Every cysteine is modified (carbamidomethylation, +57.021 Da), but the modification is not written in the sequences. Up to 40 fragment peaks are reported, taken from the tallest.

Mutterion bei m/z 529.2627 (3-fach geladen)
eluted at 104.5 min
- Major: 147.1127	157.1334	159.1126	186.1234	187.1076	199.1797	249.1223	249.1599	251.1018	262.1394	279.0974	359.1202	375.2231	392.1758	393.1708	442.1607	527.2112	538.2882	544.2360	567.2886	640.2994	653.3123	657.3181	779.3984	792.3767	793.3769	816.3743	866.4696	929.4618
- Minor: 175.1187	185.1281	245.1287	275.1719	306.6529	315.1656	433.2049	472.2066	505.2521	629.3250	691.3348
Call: GKDDQILYDYLDK, probability 0.99
Monoisotopic mass: 1584.7672 Da | Intensity explained: 58% | Bond coverage: 9 of 12 | Source protein: Peptide chain release factor 3 (prfC, A0A150WDZ9) | Species: Bdellovibrio bacteriovorus | Residues the ladder does not order: G1-K2, D3-Q5
Peak annotations: 147.1127 = y(1) | 186.1234 = b(2) | 251.1018 = internal YD-CO | 262.1394 = y(2) | 279.0974 = internal YD | 359.1202 = internal DDQ | 375.2231 = y(3) | 442.1607 = internal YDY | 472.2066 = internal DDQI | 527.2112 = b(5)-NH3 | 538.2882 = y(4) | 544.2360 = b(5) | 629.3250 = a(6) | 640.2994 = b(6)-NH3 | 653.3123 = y(5) | 657.3181 = b(6) | 816.3743 = y(6) | 929.4618 = y(7)

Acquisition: The peptides result from digestion with trypsin. The fragmentation method was HCD.